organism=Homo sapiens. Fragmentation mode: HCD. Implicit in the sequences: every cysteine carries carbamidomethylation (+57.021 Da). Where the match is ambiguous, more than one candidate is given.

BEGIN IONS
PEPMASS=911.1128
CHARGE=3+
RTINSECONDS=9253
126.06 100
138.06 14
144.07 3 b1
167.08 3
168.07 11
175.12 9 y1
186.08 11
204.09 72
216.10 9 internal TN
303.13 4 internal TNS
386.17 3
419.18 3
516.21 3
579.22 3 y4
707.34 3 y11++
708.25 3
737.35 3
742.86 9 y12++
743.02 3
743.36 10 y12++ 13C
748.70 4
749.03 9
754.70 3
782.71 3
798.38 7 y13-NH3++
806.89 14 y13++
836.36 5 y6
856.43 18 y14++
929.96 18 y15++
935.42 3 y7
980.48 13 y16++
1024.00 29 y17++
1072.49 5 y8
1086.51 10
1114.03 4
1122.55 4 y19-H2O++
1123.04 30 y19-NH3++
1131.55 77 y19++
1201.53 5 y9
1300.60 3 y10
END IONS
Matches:
* (ac)-TAVRTNSTFVQALVEHVKEECDR (0.90)
Modified residues: acetylation on the N-terminus; Molecular formula: C115H187N35O40S; Calculated monoisotopic mass: 2730.3395 Da; Error: -8.4 ppm; Bond coverage: 16 of 22; Organism: Homo sapiens; Order not fixed by the main ion series: A2-R4, T5-N6, K18-E19, E20-D22